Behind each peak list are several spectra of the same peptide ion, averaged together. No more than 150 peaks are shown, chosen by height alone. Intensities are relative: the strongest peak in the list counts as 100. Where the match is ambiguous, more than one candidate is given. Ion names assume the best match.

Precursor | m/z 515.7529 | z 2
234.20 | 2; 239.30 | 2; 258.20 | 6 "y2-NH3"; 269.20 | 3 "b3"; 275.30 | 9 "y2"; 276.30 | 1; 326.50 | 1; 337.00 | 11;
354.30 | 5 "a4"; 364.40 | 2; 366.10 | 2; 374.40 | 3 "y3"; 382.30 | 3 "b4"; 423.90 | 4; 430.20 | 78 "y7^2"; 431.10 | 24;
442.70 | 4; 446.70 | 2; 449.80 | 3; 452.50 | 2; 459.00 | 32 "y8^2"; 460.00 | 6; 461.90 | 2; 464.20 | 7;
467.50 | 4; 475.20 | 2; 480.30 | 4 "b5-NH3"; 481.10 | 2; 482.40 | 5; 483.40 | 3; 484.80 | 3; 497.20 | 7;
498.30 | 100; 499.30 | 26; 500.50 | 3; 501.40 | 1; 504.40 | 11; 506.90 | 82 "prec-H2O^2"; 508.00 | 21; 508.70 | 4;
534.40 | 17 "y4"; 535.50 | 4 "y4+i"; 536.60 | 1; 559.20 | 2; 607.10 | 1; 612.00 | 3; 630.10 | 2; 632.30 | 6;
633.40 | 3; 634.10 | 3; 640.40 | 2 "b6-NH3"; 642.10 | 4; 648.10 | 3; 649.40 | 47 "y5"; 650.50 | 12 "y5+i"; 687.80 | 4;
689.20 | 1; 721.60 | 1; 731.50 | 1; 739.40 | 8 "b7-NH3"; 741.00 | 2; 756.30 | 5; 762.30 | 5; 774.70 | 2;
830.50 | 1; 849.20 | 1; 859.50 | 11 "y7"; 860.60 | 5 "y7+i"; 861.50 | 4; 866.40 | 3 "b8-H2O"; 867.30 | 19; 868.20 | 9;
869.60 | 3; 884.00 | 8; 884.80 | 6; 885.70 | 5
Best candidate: NGPLDC[Carbamidomethyl]VQK
Confidence in the match: very high, 99%
Competing matches: none
PTMs: carbamidomethylation on C6; Share of listed intensity explained: 47%; Species: Escherichia coli

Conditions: The sample comes from Escherichia coli. Fragmentation: CID. The fragment scans are low resolution (about ±0.5 m/z).